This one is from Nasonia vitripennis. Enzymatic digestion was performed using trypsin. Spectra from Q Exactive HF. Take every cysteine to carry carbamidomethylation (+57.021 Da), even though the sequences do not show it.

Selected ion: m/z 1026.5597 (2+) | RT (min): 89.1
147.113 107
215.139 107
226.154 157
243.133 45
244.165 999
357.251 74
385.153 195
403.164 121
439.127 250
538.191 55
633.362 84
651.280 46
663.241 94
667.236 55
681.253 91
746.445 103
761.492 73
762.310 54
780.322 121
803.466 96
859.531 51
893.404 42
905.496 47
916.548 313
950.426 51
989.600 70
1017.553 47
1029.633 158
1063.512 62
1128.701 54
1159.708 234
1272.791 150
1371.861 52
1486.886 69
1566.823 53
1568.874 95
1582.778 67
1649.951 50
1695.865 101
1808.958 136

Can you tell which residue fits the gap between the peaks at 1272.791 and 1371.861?
The distance between the peaks is 99.070, which fits the residue mass of valine (V), 99.068.

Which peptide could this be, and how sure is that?
EICYDVLGLLDKYLIPK
Match probability: 0.99
Next best: none found

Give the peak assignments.
147.113: y1
215.139: a2
226.154: y2-H2O
243.133: b2
244.165: y2
357.251: y3
385.153: b3-H2O
403.164: b3
439.127: int CYD
663.241: b5-H2O
681.253: b5
761.492: y6
762.310: b6-H2O
780.322: b6
893.404: b7
905.496: y15(2+)
950.426: b8
989.600: y8
1017.553: precursor-H2O(2+)
1063.512: b9
1159.708: y10
1272.791: y11
1371.861: y12
1486.886: y13
1582.778: b13
1649.951: y14
1695.865: b14
1808.958: b15

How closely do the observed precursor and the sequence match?
That is an error of +1.7 ppm, since the calculated m/z is 1026.5579.

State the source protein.
14-3-3 protein zeta (A0A7M7QM96), residues 94 to 110; number of other genes with the same peptide: 2.